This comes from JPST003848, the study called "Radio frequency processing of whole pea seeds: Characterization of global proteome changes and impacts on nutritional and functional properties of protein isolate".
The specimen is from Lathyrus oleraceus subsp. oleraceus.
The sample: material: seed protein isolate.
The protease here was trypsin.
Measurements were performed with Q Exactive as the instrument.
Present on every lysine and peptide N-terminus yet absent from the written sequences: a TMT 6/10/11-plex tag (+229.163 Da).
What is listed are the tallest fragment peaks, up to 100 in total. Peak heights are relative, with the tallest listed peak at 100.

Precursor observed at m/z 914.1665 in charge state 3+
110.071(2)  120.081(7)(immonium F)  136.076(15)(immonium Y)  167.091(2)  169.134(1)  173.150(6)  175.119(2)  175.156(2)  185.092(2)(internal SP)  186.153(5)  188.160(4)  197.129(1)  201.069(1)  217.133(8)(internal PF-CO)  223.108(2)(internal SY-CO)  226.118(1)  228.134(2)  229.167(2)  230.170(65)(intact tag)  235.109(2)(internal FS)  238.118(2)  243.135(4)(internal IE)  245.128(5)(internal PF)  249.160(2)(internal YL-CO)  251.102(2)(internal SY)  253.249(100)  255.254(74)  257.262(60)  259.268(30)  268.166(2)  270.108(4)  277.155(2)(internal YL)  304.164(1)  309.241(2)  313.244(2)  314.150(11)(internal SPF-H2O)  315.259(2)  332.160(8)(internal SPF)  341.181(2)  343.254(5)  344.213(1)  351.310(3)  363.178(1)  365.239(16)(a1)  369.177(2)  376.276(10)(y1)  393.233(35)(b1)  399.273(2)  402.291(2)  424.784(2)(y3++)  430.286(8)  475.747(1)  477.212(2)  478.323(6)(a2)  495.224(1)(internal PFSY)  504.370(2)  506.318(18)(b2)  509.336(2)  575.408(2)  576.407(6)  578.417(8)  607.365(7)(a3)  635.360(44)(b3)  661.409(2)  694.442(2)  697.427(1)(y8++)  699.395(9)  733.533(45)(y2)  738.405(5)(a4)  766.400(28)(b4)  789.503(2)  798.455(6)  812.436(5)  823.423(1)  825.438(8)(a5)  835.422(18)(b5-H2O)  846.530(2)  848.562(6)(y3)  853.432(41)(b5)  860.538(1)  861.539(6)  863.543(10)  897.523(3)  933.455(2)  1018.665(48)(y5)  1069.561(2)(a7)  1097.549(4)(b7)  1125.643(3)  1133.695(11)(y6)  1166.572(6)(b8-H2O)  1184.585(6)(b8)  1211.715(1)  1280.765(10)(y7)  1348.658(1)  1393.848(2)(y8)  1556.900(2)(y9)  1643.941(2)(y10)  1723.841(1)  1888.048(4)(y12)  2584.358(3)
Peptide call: YIEMSPFSYLFDGLDKK
Confidence in the match: almost certain
Modified residues: only the fixed ones; Formula: C121[13C]12H201N22[15N]3O34S; Calculated monoisotopic mass: 2739.4802 Da; Precursor error: -0.9 ppm; Explained intensity: 55%; Cleavages seen: 14 of 16; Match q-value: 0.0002; Protein: dihydropyrimidinase (KIW84_020585, A0A9D4Y6S0); Location: 507-523; Observed mass: 2739.478 Da